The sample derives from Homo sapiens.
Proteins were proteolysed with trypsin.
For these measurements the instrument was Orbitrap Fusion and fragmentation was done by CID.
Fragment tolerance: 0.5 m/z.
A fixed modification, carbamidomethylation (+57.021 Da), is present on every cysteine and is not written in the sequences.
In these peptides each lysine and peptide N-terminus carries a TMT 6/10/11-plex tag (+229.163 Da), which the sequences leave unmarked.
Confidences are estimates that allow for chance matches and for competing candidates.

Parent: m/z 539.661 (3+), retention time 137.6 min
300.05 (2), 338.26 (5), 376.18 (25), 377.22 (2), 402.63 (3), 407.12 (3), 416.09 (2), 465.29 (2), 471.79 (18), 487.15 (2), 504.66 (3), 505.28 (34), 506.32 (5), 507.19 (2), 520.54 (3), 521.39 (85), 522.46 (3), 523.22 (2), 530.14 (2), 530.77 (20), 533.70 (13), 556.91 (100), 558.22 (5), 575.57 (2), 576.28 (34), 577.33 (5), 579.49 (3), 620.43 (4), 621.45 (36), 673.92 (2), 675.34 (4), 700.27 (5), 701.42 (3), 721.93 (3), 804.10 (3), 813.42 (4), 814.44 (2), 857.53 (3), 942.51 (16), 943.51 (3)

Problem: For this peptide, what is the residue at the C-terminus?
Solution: Lysine, symbol K.

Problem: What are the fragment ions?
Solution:
* 338.26 = y4++
* 376.18 = y1
* 402.63 = y5++
* 407.12 = b5++
* 471.79 = b6++
* 505.28 = y2
* 506.32 = y2 13C
* 521.39 = b7++
* 533.70 = prec-H2O+++
* 556.91 = b8++
* 558.22 = y3-H2O
* 576.28 = y3
* 577.33 = y3 13C
* 621.45 = b9++
* 675.34 = y4
* 700.27 = b4
* 813.42 = b5
* 814.44 = b5 13C
* 942.51 = b6
* 943.51 = b6 13C

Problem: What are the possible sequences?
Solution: M[+15.9949]LPLLEVAEK
Probability correct: 99%

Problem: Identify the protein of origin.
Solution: Olfactomedin-like protein 3 (OLFML3, Q9NRN5), residues 62 to 71.

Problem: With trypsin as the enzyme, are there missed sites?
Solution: Zero missed sites.

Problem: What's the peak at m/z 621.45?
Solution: m/z: 621.45 | Ion: b9++ | Description: the first 9 residues (MLPLLEVAE), charge 2+